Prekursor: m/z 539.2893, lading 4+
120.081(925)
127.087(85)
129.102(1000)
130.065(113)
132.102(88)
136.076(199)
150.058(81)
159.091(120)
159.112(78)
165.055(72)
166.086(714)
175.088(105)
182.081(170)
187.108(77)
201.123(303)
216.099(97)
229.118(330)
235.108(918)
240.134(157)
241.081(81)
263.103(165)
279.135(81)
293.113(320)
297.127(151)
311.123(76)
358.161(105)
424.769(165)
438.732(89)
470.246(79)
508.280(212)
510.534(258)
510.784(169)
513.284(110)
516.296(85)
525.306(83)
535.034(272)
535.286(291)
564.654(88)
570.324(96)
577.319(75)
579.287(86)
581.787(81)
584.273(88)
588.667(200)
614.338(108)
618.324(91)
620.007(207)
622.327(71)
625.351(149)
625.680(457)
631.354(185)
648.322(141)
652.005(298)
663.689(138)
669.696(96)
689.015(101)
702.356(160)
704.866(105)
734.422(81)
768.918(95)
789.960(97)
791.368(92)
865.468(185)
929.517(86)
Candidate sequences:
- DFQKVKLKERQEAEKMF: 99%
Molecular formula: C96H156N26O28S; Monoisotopic mass: 2153.1303 Da; Share of listed intensity explained: 46%; Backbone bonds with an ion: 10 of 16; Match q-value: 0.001; Protein match: U2 small nuclear ribonucleoprotein A' (SNRPA1, P09661); Location: 146-162; Protein's organism: Homo sapiens; Measured neutral mass: 2153.128 Da
Fragment ions:
166.09 → y1
297.13 → y2
584.27 → y9^2+
648.32 → y10^2+
704.87 → y11^2+
470.25 → y11^3+
768.92 → y12^2+
588.67 → y14^3+
631.35 → y15^3+
510.53 → y16^4+
263.10 → b2
618.32 → b5
865.47 → b14^2+
577.32 → b14^3+
929.52 → b15^2+
620.01 → b15^3+
663.69 → b16^3+
235.11 → a2
535.03 → prec-NH3^4+
120.08 → immonium F
510.78 → y16^4+ iso1
535.29 → prec-NH3^4+ iso1

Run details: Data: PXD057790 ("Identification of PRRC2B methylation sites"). The sample material stems from Homo sapiens. Experimental condition: strain: HEK 293T; extract: chymotrypsin digest. Protein cleavage by chymotrypsin. Run on Q Exactive, fragmented with HCD.